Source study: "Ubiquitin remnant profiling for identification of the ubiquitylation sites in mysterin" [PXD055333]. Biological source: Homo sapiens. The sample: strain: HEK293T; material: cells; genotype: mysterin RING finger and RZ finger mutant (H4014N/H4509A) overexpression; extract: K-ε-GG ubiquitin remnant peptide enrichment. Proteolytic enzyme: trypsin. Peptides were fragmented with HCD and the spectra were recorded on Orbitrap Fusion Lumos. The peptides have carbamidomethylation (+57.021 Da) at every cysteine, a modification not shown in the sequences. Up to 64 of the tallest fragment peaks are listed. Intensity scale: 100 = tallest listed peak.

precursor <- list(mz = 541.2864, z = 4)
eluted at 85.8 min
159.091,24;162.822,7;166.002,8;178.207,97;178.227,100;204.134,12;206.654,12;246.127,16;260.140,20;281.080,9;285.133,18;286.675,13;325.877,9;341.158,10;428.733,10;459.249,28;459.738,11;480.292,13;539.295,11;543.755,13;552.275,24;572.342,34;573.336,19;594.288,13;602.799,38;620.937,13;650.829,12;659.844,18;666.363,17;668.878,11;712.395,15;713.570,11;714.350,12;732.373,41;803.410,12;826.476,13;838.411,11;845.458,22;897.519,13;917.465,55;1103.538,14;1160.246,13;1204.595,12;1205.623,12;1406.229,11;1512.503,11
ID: KTTAGLCLLTWGGHWLYGK
Conf.: very strong
Mods: only the fixed ones; Elemental formula: C101H152N26O25S; Mass error: +1.0 ppm; From protein: Acylglycerol kinase, mitochondrial (AGK, Q53H12); Location: 14-32; Taxon: Homo sapiens; Observed mass: 2161.116 Da; Residues whose order the peaks leave open: K1-L6, G12-H14, W15-Y17, G18-K19
Explained peaks: 204.13 is y2; 666.36 is y5; 917.47 is y8; 1103.54 is y9; 552.28 is y9 2+; 1204.60 is y10; 602.80 is y10 2+; 572.34 is b6; 286.68 is b6 2+; 732.37 is b7; 845.46 is b8; 594.29 is y10-NH3 2+; 650.83 is y11-NH3 2+; 159.09 is immonium W